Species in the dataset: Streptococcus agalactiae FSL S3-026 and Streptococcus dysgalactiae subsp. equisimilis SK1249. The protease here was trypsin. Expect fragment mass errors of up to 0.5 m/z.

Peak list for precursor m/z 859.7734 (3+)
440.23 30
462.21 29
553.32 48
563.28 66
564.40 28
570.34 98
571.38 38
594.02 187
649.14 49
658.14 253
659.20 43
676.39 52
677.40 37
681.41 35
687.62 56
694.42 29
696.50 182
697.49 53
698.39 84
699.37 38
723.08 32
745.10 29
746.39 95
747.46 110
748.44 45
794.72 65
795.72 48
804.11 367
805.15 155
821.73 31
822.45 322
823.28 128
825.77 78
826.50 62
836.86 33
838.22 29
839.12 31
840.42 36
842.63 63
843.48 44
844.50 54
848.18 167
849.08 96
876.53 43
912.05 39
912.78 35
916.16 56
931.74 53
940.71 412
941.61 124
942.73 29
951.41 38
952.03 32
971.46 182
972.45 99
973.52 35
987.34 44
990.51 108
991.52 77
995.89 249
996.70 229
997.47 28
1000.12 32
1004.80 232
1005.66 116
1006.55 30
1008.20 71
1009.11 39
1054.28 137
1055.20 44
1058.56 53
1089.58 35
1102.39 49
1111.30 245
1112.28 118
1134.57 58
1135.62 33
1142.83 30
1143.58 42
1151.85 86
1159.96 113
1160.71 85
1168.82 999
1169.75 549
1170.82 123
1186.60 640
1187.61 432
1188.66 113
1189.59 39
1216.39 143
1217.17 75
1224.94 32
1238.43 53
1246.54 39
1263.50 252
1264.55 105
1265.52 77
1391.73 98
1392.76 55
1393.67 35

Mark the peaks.
* 462.21 = y4
* 563.28 = y5 +T
* 676.39 = y6 +I
* 747.46 = y7 +A
* 876.53 = y8 +E
* 990.51 = y9 +N
* 1089.58 = y10 +V
* 1186.60 = y11 +P
* 594.02 = y11++
* 658.14 = y12++ +K
* 804.11 = y14++ +YE
* 912.05 = y16++ +TD
* 940.71 = y17++ +G
* 1004.80 = y18++ +Q
* 1054.28 = y19++ +V
* 1111.30 = y20++ +N
* 1168.82 = y21++ +D
* 822.45 = y22+++ +K
* 570.34 = b5
* 698.39 = b6 +Q
* 971.46 = b9 +GTD
* 1134.57 = b10 +Y
* 1263.50 = b11 +E
* 1391.73 = b12 +K
* 696.50 = b12++
* 1058.56 = b19++
* 1151.85 = b21++ +SV
* 1216.39 = b22++ +E
* 553.32 = b5-NH3
* 564.40 = y5 isotope
* 571.38 = b5 isotope
* 699.37 = b6 isotope
* 748.44 = y7 isotope
* 972.45 = b9 isotope
* 991.52 = y9 isotope
* 1135.62 = b10 isotope
* 1187.61 = y11 isotope
* 1264.55 = b11 isotope
* 1392.76 = b12 isotope

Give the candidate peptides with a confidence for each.
- IKDNVQGTDYEKPVNEAITSVEK (confidence 99%)

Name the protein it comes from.
Protein B (P09879, Streptococcus agalactiae), residues 35 to 57 (shared; other genes: 4).